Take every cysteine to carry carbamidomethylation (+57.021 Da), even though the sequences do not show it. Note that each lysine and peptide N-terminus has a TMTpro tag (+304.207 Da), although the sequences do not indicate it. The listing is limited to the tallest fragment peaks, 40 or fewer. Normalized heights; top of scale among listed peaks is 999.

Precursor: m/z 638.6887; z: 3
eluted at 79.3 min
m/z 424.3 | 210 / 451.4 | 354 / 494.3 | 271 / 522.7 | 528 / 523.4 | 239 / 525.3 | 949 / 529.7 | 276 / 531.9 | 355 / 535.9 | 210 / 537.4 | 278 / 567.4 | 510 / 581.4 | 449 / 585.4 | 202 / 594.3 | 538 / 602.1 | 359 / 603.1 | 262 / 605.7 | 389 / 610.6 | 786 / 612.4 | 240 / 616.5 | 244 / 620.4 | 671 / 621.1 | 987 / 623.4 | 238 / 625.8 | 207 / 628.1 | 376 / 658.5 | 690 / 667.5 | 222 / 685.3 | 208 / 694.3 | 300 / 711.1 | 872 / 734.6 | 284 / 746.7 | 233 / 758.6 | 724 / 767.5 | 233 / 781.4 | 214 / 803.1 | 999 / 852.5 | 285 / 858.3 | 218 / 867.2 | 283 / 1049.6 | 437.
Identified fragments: y4 = 494.3; y5 +S = 581.4; y6 +I = 694.3; y7 +S = 781.4; y8 +A = 852.5; b8 2+ = 531.9; b9 2+ +A = 567.4; b11 2+ +SI = 667.5; b12 2+ +S = 711.1; b13 2+ +L = 767.5; b14 2+ +A = 803.1; b15 2+ +Q = 867.2; b10-H2O 2+ = 602.1; b11-H2O 2+ = 658.5; b13-H2O 2+ = 758.6; b15-H2O 2+ = 858.3
Hits: {"QVTITGSAASISLAQY": "90%"}
Molecular formula: C78[13C]7H141N19[15N]2O28; Theoretical neutral mass: 1913.0430 Da; Mass error: +0.6 ppm; Share of listed intensity explained: 43%; Cleavages seen: 8 of 15; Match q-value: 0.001; Order not shown by the fragments: Q1-A8

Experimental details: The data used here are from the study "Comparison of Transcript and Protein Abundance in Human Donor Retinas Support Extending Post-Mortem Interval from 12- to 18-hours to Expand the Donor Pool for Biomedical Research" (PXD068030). Sample organism: Homo sapiens. Recorded for this sample: material: retina (macular punch inferior to fovea); mixed in multiplex: post-mortem interval 12 h and 18 h, 7 donors; fraction: high pH fraction 28% acetonitrile. The protein sample was treated with trypsin for digestion. Note that the data were acquired on Orbitrap Eclipse with CID fragmentation. Expect fragment mass errors of up to 0.5 m/z.